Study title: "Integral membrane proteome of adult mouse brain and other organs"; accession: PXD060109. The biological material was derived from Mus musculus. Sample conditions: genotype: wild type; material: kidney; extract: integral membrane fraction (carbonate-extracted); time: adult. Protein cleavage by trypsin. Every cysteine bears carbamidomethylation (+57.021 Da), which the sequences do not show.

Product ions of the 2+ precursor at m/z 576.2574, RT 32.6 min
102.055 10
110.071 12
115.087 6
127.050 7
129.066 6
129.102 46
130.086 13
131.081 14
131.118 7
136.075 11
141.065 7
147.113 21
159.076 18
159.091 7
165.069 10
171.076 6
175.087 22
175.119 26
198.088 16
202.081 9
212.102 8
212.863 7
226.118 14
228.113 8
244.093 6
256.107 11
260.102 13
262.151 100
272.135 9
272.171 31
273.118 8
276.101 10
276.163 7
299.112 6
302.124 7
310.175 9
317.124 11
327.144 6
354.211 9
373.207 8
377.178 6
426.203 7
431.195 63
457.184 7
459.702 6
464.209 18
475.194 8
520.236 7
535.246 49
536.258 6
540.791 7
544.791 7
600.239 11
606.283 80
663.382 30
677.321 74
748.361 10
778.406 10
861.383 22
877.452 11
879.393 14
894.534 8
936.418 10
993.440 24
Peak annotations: 175.119 [y1]; 262.151 [y2]; 377.178 [y3]; 464.209 [y4]; 535.246 [y5]; 606.283 [y6]; 677.321 [y7]; 879.393 [y8]; 936.418 [y9]; 993.440 [y10]; 159.076 [b2]; 273.118 [b4]; 475.194 [b5]; 861.383 [y8-H2O]; 431.195 [y8-H2O++]; 459.702 [y9-H2O++]; 141.065 [b2-H2O]; 198.088 [b3-H2O]; 457.184 [b5-H2O]; 131.081 [a2]; 202.081 [internal SGG]; 260.102 [internal GW[Oxidation]]; 317.124 [internal GGW[Oxidation]]; 159.091 [imm(W)]
What it could be:
#1 ASGGW[Oxidation]AAASDSR | 90%
Modified residues: oxidation on W5 | Monoisotopic mass: 1150.5003 Da | Precursor error: -0.1 ppm | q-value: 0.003 | Precursor neutral mass: 1150.500 Da | Residues the ladder does not order: A1-S2